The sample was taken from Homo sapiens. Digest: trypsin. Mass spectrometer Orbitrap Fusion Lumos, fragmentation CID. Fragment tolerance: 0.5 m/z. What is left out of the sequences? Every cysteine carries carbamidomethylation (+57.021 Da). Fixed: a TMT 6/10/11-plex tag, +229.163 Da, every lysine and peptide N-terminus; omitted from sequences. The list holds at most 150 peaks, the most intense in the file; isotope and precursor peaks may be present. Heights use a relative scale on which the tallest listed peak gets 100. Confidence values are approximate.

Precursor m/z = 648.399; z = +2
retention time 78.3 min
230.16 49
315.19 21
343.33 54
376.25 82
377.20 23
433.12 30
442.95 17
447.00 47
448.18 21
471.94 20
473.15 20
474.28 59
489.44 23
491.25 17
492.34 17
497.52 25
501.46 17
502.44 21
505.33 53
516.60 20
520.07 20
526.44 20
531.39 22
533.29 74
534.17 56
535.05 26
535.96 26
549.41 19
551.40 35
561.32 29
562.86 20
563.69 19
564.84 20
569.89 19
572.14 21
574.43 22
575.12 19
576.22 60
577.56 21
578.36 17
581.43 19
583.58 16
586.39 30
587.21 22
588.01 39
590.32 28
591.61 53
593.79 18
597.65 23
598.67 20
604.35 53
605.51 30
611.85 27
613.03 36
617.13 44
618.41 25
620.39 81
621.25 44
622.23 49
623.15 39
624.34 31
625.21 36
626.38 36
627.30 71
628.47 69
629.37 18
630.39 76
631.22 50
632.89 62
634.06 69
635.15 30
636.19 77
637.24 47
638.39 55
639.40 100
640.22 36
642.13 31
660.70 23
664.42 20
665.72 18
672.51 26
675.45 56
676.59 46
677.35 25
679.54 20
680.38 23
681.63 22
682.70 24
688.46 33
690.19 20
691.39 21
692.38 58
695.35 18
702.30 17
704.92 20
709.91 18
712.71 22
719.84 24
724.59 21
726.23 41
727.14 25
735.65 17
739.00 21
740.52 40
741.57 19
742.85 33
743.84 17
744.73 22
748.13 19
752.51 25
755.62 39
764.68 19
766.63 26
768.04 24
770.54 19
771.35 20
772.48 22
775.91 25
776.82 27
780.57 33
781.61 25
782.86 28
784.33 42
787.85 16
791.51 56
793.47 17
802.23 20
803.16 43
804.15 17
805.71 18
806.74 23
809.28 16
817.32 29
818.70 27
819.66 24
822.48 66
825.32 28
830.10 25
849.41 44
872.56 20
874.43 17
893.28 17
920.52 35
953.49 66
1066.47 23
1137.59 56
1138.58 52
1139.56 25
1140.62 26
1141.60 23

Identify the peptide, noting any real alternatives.
LMFAVEK
Reliability: 98%
Alternative assignments: none found

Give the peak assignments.
376.25 is y1+; 505.33 is y2+; 604.35 is y3+; 675.45 is y4+; 822.48 is y5+; 953.49 is y6+; 343.33 is b1+; 474.28 is b2+; 692.38 is b4+; 791.51 is b5+; 920.52 is b6+; 586.39 is y3-H2O+; 315.19 is a1+; 639.40 is parent-H2O++; 377.20 is y1+ 13C